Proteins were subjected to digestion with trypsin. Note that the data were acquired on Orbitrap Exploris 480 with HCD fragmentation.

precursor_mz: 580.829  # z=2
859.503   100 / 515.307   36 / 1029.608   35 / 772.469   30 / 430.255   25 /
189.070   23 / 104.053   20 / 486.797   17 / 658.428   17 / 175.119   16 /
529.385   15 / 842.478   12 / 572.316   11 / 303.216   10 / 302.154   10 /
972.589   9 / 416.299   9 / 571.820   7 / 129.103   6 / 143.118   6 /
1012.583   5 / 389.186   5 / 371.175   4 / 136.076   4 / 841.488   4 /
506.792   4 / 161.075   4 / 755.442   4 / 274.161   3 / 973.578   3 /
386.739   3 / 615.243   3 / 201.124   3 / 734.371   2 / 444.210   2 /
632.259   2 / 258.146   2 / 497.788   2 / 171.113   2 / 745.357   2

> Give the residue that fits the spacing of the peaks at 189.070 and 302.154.
gap=113.084; residue=leucine or isoleucine (L/I); residue mass=113.084

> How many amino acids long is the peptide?
Peptide length = 10 residues.

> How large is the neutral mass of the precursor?
Taking the proton mass 1.00728 off the m/z and then multiplying by 2 gives 1159.643 Da.

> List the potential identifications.
MGISNELIKR, firm, 99%

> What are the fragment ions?
175.119 -> y1, 303.216 -> y2, 416.299 -> y3, 529.385 -> y4, 658.428 -> y5, 772.469 -> y6, 386.739 -> y6^2+, 859.503 -> y7, 430.255 -> y7^2+, 972.589 -> y8, 486.797 -> y8^2+, 1029.608 -> y9, 515.307 -> y9^2+, 189.070 -> b2, 302.154 -> b3, 389.186 -> b4, 745.357 -> b7, 755.442 -> y6-17, 841.488 -> y7-18, 842.478 -> y7-17, 1012.583 -> y9-17, 506.792 -> y9-17^2+, 371.175 -> b4-18, 615.243 -> b6-17, 161.075 -> a2, 274.161 -> a3, 571.820 -> prec-18^2+, 572.316 -> prec-17^2+, 143.118 -> internal GI-28, 171.113 -> internal GI, 201.124 -> internal IS, 258.146 -> internal GIS, 444.210 -> internal ISNE, 104.053 -> M immonium

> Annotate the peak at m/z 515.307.
Ion y9^2+ is the peak at m/z 515.307: the last 9 residues (GISNELIKR), charge 2+.